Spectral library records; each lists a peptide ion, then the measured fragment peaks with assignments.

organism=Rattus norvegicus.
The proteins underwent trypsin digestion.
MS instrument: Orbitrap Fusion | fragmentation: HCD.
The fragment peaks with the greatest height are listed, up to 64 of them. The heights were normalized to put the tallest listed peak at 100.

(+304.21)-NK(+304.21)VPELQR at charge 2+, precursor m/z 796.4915
120.081	4	?
158.092	4	y1-NH3+
175.119	30	y1+
175.157	3	?
212.739	28	?
227.103	3	?
230.170	22	?
242.150	4	?
248.194	2	?
286.151	5	y2-NH3+
288.203	6	?
303.177	4	y2+
305.214	14	cleaved tag
322.241	3	?
340.187	4	PEL internal
344.109	2	?
388.288	7	?
406.263	3	?
416.261	25	y3+
419.257	10	b1+
426.284	4	?
434.257	4	?
451.320	6	?
453.228	3	?
475.817	4	?
532.378	2	?
582.324	3	?
588.865	4	b5++
625.331	3	y5-NH3+
642.357	28	y5+
645.408	2	b6++
646.422	2	?
693.433	3	?
694.437	4	?
721.463	2	?
741.426	7	y6+
764.508	4	?
765.511	5	?
775.475	3	?
776.479	4	?
792.502	16	?
794.503	18	?
821.503	3	?
823.564	2	a2+
851.560	13	b2+
922.632	5	a3+
950.629	7	b3+
1019.599	3	?
1174.732	2	?
1176.723	3	b5+
1287.769	5	?
1344.789	3	?
1362.817	10	?
1374.821	2	?
1400.803	3	?
1416.822	11	?
1417.828	30	?
1431.839	3	?
1433.748	3	?
1433.850	60	?
1434.854	96	?
1435.853	100	?
1462.851	5	?
1463.850	6	?
Assignment confidence: confident, 99%

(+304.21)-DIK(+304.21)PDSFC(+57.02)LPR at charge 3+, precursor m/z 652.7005
120.081	9	imm. F
140.082	6	?
158.092	10	y1-NH3+
169.134	6	?
175.119	35	y1+
187.071	5	?
230.170	21	?
232.177	8	?
255.145	24	y2-NH3+
257.161	4	?
270.145	4	?
272.171	18	y2+
305.214	22	cleaved tag
321.209	5	?
323.225	6	?
348.256	5	?
376.251	11	?
385.255	6	y3+
387.271	9	?
388.287	10	?
395.138	5	SFC(+57.02) internal
420.241	34	b1+
436.255	9	?
451.320	13	?
461.304	8	?
483.317	13	b3++
495.255	29	?
497.271	77	?
533.325	9	b2+
545.285	5	y4+
550.351	4	?
589.357	9	b5++
599.318	5	?
632.873	5	b6++
635.374	4	?
692.354	4	y5+
768.929	4	y10++
769.431	5	y10++ isotope
779.387	100	y6+
805.491	4	?
894.411	5	y7+
898.478	5	?
898.981	9	?
900.990	8	?
917.425	7	?
923.505	4	?
991.466	30	y8+
1126.524	4	?
1132.543	4	?
1142.553	13	?
1143.553	25	?
1146.562	10	?
1147.563	12	?
1148.569	19	?
1149.570	22	?
1376.719	7	?
1380.730	6	?
1381.730	9	?
1619.793	5	?
1627.818	4	?
1633.812	5	?
1635.816	12	?
1641.832	7	?
1645.850	19	?
Assignment confidence: confident, 99%

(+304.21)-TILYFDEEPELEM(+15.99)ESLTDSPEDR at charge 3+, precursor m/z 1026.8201
120.081	24	imm. F
136.076	35	imm. Y
158.093	8	y1-NH3+
175.119	48	y1+
195.076	8	?
199.107	16	EP-CO internal
213.087	6	?
217.082	7	ES internal
227.066	6	DE-H2O internal
227.103	42	EP internal
230.170	14	?
233.180	7	?
241.082	8	?
245.077	15	DE internal
263.103	15	FD internal
283.144	6	?
290.146	24	y2+
301.556	11	?
305.214	25	cleaved tag
338.134	9	?
340.186	6	PEL internal
342.129	7	PED internal
355.161	13	?
359.156	7	?
376.288	30	?
392.145	7	FDE internal
404.283	86	?
406.262	44	b1+
411.151	7	?
426.166	12	YFD internal
451.320	22	?
469.229	7	EPEL internal
491.352	6	a2+
499.214	7	y4-NH3+
501.335	6	b2-H2O+
516.241	13	y4+
517.367	80	?
519.346	54	b2+
573.263	9	?
582.360	8	?
603.273	100	y5+
604.435	7	a3+
632.402	6	?
632.430	87	b3+
685.456	6	?
718.300	10	y6+
724.195	7	?
724.234	6	?
767.498	11	a4+
795.494	63	b4+
819.347	9	y7+
871.520	20	?
932.434	14	y8+
942.563	13	b5+
1019.459	9	y9+
1057.589	22	b6+
1130.492	6	y10-H2O+
1186.629	9	b7+
1187.633	11	b7+ isotope
1214.519	8	?
1315.676	13	b8+
1361.585	6	?
1638.772	7	?
1699.760	7	y15-CH4SO+
Assignment confidence: confident, 99%

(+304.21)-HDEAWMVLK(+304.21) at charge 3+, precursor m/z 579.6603
136.076	3	?
149.071	2	?
156.166	3	?
158.100	2	?
159.092	79	imm. W
160.179	2	?
173.498	28	?
173.503	7	?
175.119	3	?
185.165	3	?
187.086	4	?
203.121	7	?
207.643	7	?
221.640	12	b1++
230.129	3	AW-CO internal
230.170	10	?
232.177	2	?
233.180	3	?
245.077	3	DE internal
258.124	4	AW internal
271.433	2	?
279.154	34	b2++
290.132	4	WM-CO internal
305.215	10	cleaved tag
316.114	3	DEA internal
318.127	3	WM internal
323.225	7	?
329.678	19	?
334.670	4	b3-H2O++
343.675	61	b3++
370.188	6	b4-H2O++
378.692	4	?
379.194	100	b4++
388.288	4	?
407.704	8	?
413.704	5	?
414.279	3	a1+
423.835	2	?
442.273	14	b1+
449.230	7	?
450.238	11	?
450.317	2	?
451.320	63	y1+
458.235	26	?
461.304	2	?
463.228	2	b5-H2O++
472.233	34	b5++
499.751	3	?
528.748	2	b6-H2O++
537.753	16	b6++
557.300	15	b2+
564.404	64	y2+
658.347	4	a3+
663.471	23	y3+
686.342	22	b3+
729.385	9	a4+
757.379	59	b4+
794.511	12	y4+
814.400	2	?
880.395	2	?
915.462	4	a5+
943.460	9	b5+
1074.497	3	b6+
1148.640	2	?
Assignment confidence: confident, 99%

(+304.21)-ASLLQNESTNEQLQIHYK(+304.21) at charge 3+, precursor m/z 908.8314
173.502	18	?
175.119	5	?
197.128	7	?
216.098	8	TN internal
226.082	8	NE-H2O internal
230.170	23	?
233.180	10	?
242.150	15	LQ internal
243.109	9	QN internal
244.093	22	NE internal
251.150	7	IH internal
258.108	7	EQ internal
273.134	6	HY-CO internal
301.129	6	HY internal
305.214	24	cleaved tag
345.141	5	TNE internal
345.229	13	?
348.257	15	a1+
353.182	5	?
355.125	7	?
370.208	8	QLQ internal
372.151	12	QNE internal
376.224	35	y3++
376.251	35	b1+
388.288	13	?
409.259	5	?
414.162	5	?
419.257	8	?
432.172	7	NEST internal
451.320	99	y1+
463.283	37	b2+
466.280	8	?
485.236	7	LQNE internal
530.801	11	?
532.341	8	?
548.372	13	a3+
553.338	5	y6++
558.357	14	b3-H2O+
576.367	75	b3+
607.326	4	?
614.383	100	y2+
661.457	5	a4+
689.451	81	b4+
706.477	6	?
728.866	4	?
737.874	6	?
746.383	15	?
746.885	22	?
751.442	81	y3+
817.510	47	b5+
845.541	16	?
864.525	23	y4+
866.954	4	?
867.454	5	?
903.492	7	?
905.469	5	?
931.552	15	b6+
975.560	7	y5-NH3+
992.586	8	y5+
1032.601	6	a7+
1060.595	27	b7+
1105.668	10	y6+
1147.626	14	b8+
1248.675	6	b9+
Assignment confidence: confident, 99%

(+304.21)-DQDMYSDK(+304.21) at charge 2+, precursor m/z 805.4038
136.076	7	imm. Y
173.150	6	?
173.498	16	?
173.502	9	?
175.119	10	?
179.170	8	?
190.053	4	?
230.170	85	?
232.177	18	?
233.180	34	?
244.093	4	QD internal
248.193	5	?
304.230	4	?
305.214	67	cleaved tag
322.241	6	?
323.225	6	?
335.149	8	?
348.256	6	?
359.120	4	?
388.288	22	?
391.128	5	?
420.241	75	b1+
437.269	4	?
440.283	25	?
451.320	91	y1+
468.277	31	?
470.283	14	?
520.305	7	a2+
548.300	18	b2+
548.349	4	?
548.372	18	?
566.346	31	y2+
583.304	46	?
585.310	35	?
653.378	51	y3+
662.327	6	?
663.327	100	b3+
688.350	4	?
716.345	17	?
728.501	4	?
734.361	8	?
766.372	11	a4+
787.385	7	?
794.367	47	b4+
816.442	25	y4+
929.436	15	a5+
947.482	34	y5+
957.430	37	b5+
1044.462	16	b6+
1062.514	5	y6+
1159.490	35	b7+
1173.545	7	y7-NH3+
1177.502	10	?
1190.568	13	y7+
1305.589	9	?
1380.633	5	?
1430.661	4	?
1432.652	5	?
1437.663	7	?
1448.658	28	?
1449.662	39	?
1452.672	34	?
1453.787	5	?
1454.677	38	?
Assignment confidence: confident, 99%